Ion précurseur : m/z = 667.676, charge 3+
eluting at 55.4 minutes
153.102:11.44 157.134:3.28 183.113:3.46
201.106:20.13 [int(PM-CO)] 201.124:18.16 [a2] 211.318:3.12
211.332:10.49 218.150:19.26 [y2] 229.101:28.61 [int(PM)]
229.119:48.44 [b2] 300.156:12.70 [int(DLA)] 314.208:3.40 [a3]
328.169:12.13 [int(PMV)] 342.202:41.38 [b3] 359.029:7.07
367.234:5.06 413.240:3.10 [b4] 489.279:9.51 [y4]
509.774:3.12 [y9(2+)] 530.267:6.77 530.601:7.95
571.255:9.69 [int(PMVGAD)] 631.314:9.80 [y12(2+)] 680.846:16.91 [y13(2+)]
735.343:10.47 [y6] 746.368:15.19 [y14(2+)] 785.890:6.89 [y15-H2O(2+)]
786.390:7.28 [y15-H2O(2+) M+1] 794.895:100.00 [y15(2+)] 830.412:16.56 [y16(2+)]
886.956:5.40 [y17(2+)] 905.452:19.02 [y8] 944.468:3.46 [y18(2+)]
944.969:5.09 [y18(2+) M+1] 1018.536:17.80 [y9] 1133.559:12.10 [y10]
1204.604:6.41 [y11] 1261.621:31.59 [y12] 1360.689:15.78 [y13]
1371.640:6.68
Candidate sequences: {"IDLAPMVGADLGIMDRDAK": 0.99}
Calculated monoisotopic mass: 2000.0071 Da | Backbone bonds with an ion: 14 of 18 | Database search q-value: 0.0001 | Species: Synechocystis sp. | Observed mass: 2000.006 Da

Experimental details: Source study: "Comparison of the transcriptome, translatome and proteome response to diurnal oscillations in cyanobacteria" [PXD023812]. Sample: Synechocystis sp. PCC 6803 substr. GT-I. The study asks why oscillating transcription under day-night cycles does not translate into oscillating protein levels in cyanobacteria. Synechocystis sp. PCC 6803 was grown in a turbidostat photobioreactor under an artificial sinusoidal day-night light regime and sampled at five diurnal time points in duplicate. The runs are the shotgun proteomics layer of a transcriptome, translatome and proteome comparison. Recorded for this sample: strain: PCC 6803 substrain GT-I; material: cells; medium: BG-11; setting: turbidostat photobioreactor, artificial day-night light regime, 7% CO2. Digestion: trypsin. Acquisition details: instrument Q Exactive HF, fragmentation HCD.